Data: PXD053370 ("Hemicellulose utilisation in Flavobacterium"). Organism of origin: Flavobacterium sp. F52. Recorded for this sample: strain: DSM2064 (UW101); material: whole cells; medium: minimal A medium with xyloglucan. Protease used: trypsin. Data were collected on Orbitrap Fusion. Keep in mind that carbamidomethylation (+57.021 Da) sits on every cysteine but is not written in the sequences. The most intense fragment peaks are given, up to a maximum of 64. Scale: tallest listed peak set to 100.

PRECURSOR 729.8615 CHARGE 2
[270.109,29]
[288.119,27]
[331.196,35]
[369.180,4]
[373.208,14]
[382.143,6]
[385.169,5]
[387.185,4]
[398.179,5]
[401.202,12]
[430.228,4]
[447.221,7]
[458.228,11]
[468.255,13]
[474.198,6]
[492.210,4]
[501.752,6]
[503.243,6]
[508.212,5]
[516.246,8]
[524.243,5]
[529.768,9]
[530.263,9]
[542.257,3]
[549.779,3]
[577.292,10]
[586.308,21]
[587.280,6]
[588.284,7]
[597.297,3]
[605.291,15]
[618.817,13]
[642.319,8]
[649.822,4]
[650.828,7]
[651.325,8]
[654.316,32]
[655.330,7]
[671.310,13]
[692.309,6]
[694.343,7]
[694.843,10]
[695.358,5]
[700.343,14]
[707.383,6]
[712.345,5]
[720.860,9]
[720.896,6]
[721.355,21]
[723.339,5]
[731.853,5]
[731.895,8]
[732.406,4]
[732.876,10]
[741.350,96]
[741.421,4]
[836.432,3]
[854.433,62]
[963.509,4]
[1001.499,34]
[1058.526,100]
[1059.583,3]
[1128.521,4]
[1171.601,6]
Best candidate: ASEIGFISGEHPSK, 99%
Modifications: none
Elemental formula: C64H99N17O22
Calculated mass: 1457.7151 Da
Precursor mass error: -4.5 ppm
Share of listed intensity explained: 76%
Cleavages seen: 11 of 13
Neutral mass: 1457.708 Da
Peak labels:
[270.109,29] "b3-18"
[288.119,27] "b3"
[331.196,35] "y3"
[369.180,4] "?"
[373.208,14] "a4"
[382.143,6] "?"
[385.169,5] "?"
[387.185,4] "internal SEIG"
[398.179,5] "?"
[401.202,12] "b4"
[430.228,4] "a5"
[447.221,7] "internal EIGF"
[458.228,11] "b5"
[468.255,13] "y4"
[474.198,6] "?"
[492.210,4] "?"
[501.752,6] "?"
[503.243,6] "?"
[508.212,5] "?"
[516.246,8] "?"
[524.243,5] "?"
[529.768,9] "y10^2+"
[530.263,9] "?"
[542.257,3] "?"
[549.779,3] "?"
[577.292,10] "a6"
[586.308,21] "y11^2+"
[587.280,6] "b6-18"
[588.284,7] "?"
[597.297,3] "y5"
[605.291,15] "b6"
[618.817,13] "?"
[642.319,8] "y12-17^2+"
[649.822,4] "?"
[650.828,7] "y12^2+"
[651.325,8] "y12^2+ isotope"
[654.316,32] "y6"
[655.330,7] "?"
[671.310,13] "?"
[692.309,6] "?"
[694.343,7] "y13^2+"
[694.843,10] "y13^2+ isotope"
[695.358,5] "?"
[700.343,14] "?"
[707.383,6] "?"
[712.345,5] "?"
[720.860,9] "p-18^2+"
[720.896,6] "?"
[721.355,21] "p-17^2+"
[723.339,5] "y7-18"
[731.853,5] "?"
[731.895,8] "?"
[732.406,4] "?"
[732.876,10] "?"
[741.350,96] "y7"
[741.421,4] "?"
[836.432,3] "y8-18"
[854.433,62] "y8"
[963.509,4] "?"
[1001.499,34] "y9"
[1058.526,100] "y10"
[1059.583,3] "?"
[1128.521,4] "b11"
[1171.601,6] "y11"